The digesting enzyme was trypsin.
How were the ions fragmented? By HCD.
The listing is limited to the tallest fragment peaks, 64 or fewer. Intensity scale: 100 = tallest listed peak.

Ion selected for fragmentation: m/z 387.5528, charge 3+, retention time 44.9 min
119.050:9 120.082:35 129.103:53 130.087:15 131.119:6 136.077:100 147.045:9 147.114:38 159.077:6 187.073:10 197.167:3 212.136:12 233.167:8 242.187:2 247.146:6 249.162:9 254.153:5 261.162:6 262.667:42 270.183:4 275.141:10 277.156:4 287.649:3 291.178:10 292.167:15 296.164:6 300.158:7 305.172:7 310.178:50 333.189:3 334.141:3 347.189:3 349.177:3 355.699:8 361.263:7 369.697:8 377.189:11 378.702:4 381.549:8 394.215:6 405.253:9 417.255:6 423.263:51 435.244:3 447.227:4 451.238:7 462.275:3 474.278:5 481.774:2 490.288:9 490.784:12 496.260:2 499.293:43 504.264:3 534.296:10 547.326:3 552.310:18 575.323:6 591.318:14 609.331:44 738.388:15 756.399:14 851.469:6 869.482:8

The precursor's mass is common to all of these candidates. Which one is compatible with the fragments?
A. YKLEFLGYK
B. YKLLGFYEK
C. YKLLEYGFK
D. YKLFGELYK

Candidate D.

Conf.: 0.99
Interpreted peaks: 147.11 = y1, 310.18 = y2, 423.26 = y3, 212.14 = y3++, 552.31 = y4, 609.33 = y5, 756.40 = y6, 378.70 = y6++, 869.48 = y7, 435.24 = y7++, 499.29 = y8++, 292.17 = b2, 405.25 = b3, 305.17 = b5++, 738.39 = b6, 369.70 = b6++, 851.47 = b7, 129.10 = y1-H2O, 130.09 = y1-NH3, 534.30 = y4-H2O, 591.32 = y5-H2O, 296.16 = y5-H2O++, 490.29 = y8-H2O++, 490.78 = y8-NH3++, 275.14 = b2-NH3, 381.55 = p-H2O+++, 159.08 = int(GE-CO), 187.07 = int(GE), 233.17 = int(LF-CO), 242.19 = int(KL), 249.16 = int(LY-CO), 261.16 = int(LF), 277.16 = int(LY), 300.16 = int(GEL), 334.14 = int(FGE), 447.23 = int(LFGE), 120.08 = imm. F, 136.08 = imm. Y